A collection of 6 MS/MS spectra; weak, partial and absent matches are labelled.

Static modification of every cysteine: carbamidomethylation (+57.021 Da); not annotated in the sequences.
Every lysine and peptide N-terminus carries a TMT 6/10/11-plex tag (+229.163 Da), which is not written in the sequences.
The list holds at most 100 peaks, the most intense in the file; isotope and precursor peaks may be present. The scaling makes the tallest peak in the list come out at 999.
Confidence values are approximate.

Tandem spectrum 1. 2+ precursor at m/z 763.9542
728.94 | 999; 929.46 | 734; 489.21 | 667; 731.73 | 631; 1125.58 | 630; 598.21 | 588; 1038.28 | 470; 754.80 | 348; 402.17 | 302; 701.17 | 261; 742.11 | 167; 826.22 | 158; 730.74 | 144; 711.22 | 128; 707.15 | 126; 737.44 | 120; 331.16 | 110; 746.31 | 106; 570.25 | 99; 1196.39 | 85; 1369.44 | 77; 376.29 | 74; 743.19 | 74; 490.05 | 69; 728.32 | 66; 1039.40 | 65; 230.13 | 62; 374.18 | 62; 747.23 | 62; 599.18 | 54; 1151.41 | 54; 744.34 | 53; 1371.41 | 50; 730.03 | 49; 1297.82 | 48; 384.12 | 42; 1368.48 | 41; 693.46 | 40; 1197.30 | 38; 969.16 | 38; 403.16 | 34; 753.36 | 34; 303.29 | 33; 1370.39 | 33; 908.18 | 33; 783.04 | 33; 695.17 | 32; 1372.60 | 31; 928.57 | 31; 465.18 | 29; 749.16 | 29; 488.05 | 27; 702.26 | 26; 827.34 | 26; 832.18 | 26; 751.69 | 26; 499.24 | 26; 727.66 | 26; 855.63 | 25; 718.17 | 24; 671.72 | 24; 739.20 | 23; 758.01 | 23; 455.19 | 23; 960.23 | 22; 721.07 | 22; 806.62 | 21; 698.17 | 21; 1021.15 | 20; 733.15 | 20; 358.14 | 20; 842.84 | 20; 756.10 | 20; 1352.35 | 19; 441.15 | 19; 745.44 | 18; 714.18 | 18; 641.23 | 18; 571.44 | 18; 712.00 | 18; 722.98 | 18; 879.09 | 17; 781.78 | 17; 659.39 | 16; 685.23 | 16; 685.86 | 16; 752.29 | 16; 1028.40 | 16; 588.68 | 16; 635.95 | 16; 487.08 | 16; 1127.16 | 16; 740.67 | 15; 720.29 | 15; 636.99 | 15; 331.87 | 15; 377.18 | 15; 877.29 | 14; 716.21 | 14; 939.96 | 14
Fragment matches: no assignments
Leading candidate: unassigned
Observed mass: 1525.894 Da

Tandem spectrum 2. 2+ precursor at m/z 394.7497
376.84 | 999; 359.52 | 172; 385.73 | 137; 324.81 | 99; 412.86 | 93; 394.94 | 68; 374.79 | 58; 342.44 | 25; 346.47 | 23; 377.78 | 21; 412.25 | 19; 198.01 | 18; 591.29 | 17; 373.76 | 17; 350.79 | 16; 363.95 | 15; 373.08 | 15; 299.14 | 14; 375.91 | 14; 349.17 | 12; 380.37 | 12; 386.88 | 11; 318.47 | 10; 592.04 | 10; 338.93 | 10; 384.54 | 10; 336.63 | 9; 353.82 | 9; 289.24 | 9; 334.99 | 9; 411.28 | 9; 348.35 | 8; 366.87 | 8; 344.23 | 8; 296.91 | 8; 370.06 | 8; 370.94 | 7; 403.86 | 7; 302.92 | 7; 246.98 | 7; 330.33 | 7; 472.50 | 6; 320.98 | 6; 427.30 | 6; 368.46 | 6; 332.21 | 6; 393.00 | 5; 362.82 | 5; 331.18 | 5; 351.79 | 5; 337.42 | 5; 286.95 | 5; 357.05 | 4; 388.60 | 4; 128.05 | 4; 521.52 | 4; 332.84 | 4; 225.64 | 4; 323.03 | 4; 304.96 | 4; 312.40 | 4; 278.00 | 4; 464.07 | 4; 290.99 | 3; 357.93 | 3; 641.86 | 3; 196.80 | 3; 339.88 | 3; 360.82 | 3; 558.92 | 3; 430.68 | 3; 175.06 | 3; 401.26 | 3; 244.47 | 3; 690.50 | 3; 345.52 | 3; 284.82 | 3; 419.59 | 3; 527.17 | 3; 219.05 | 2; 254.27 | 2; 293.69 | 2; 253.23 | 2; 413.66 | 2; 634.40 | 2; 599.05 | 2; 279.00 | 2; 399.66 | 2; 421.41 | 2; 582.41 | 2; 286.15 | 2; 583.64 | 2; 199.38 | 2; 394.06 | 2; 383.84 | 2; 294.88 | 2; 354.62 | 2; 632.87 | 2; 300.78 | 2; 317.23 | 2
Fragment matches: no assignments
Leading candidate: unassigned
Observed mass: 787.485 Da

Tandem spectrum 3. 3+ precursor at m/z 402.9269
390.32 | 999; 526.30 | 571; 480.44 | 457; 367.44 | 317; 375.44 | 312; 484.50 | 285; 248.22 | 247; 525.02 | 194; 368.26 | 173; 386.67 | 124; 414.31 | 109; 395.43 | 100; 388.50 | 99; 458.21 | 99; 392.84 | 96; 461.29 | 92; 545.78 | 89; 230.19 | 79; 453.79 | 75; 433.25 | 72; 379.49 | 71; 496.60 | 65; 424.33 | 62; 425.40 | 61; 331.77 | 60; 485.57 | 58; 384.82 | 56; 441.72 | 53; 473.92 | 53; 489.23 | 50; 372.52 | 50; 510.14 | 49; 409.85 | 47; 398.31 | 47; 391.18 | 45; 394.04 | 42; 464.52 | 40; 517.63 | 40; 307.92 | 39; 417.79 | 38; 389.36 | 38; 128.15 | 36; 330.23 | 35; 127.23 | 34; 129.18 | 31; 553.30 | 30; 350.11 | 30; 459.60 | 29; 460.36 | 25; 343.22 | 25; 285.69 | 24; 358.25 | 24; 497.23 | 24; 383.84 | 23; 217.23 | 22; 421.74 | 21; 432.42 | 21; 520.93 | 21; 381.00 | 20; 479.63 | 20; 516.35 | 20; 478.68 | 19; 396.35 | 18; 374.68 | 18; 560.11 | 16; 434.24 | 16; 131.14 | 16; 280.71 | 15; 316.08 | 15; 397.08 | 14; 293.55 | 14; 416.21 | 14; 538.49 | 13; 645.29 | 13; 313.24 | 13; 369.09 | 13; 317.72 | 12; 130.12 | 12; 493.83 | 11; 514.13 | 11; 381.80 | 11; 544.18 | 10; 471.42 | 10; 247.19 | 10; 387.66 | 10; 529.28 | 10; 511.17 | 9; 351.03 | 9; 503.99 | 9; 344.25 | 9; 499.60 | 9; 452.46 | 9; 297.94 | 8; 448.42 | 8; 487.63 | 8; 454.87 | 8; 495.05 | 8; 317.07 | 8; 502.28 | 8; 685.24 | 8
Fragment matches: no assignments
Leading candidate: not identified
Observed mass: 1205.759 Da

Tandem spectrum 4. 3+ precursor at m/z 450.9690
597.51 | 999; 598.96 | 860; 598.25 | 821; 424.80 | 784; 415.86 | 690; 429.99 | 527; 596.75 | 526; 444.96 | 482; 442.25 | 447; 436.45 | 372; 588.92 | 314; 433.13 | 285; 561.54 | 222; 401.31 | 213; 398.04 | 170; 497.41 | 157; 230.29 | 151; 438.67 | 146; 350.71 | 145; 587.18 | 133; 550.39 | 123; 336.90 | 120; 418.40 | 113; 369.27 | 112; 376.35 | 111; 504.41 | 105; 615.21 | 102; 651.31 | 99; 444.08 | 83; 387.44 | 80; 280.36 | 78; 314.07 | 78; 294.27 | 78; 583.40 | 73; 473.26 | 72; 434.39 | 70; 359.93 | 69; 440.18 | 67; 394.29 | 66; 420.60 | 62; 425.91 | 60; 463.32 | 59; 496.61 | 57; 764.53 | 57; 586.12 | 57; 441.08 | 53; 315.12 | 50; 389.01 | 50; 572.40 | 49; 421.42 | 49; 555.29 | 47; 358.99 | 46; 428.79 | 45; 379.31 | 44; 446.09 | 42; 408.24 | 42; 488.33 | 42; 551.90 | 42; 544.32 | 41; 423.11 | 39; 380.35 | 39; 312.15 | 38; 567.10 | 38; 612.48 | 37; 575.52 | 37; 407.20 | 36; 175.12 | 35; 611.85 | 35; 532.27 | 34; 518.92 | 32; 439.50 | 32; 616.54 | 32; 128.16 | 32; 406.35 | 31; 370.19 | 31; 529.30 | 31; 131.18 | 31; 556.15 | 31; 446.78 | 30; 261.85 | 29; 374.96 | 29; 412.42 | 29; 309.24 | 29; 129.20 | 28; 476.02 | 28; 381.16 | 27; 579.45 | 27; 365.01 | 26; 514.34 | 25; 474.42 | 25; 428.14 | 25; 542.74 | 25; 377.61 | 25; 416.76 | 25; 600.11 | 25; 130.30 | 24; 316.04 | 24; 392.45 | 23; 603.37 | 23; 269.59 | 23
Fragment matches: no assignments
Leading candidate: unassigned
Observed mass: 1349.885 Da

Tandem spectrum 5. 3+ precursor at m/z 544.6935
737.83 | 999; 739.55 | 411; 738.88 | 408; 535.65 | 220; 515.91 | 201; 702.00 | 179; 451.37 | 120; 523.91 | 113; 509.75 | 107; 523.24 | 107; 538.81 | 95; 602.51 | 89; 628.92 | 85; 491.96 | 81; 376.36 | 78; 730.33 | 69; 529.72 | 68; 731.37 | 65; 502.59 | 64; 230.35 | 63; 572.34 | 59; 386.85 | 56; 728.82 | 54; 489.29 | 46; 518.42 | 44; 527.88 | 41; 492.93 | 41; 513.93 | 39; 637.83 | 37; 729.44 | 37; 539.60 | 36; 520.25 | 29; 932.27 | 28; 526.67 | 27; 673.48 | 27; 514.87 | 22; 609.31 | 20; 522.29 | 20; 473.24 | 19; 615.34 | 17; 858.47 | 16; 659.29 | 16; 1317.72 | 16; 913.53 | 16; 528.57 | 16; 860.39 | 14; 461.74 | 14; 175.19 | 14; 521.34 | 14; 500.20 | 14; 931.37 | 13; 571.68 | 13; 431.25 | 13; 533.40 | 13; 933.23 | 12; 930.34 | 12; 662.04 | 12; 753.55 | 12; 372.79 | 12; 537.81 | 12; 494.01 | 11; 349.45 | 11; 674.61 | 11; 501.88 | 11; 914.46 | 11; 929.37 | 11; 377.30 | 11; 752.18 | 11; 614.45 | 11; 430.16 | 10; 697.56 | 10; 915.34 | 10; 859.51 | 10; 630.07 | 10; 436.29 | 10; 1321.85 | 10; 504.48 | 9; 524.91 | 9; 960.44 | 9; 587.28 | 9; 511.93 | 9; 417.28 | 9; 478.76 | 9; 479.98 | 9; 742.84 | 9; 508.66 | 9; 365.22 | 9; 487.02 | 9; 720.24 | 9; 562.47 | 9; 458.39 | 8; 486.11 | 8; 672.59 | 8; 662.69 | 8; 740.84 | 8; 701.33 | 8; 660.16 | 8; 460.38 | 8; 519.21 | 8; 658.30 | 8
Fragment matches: no assignments
Leading candidate: unassigned
Observed mass: 1631.059 Da

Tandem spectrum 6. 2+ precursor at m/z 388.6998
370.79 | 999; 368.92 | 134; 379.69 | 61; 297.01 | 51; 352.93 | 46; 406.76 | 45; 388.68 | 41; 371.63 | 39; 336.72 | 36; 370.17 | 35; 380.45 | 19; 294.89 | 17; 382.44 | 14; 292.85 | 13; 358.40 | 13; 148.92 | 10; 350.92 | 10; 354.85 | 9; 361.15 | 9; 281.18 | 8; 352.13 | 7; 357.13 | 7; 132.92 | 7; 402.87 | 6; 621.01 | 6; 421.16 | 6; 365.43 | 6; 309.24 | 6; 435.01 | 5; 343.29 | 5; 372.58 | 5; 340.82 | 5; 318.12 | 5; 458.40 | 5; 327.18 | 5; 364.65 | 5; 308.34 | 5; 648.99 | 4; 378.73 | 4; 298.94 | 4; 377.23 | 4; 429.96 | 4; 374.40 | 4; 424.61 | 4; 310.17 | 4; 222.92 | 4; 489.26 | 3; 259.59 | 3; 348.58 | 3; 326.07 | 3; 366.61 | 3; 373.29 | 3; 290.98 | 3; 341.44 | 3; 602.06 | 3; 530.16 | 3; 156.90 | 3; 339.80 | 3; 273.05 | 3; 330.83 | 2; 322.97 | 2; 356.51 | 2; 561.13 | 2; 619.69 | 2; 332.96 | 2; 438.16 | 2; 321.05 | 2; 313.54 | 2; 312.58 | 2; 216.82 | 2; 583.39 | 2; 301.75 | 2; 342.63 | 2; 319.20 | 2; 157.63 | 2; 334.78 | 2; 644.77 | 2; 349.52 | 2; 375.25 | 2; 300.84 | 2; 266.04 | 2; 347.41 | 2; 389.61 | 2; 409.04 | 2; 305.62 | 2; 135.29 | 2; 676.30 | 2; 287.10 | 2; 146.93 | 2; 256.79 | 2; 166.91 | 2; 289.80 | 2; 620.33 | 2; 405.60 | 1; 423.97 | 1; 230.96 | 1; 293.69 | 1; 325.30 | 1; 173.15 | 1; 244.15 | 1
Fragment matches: no assignments
Leading candidate: not identified
Observed mass: 775.385 Da

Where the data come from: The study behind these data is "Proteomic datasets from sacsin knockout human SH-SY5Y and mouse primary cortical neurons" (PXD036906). The sample derives from Mus musculus. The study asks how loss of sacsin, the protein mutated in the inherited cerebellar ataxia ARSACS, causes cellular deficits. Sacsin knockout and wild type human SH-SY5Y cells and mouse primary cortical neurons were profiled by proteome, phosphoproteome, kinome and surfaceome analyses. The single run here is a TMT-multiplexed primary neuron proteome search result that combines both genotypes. Digestion protease: trypsin. These are CID spectra. MS2 resolution: low (0.5 m/z tolerance).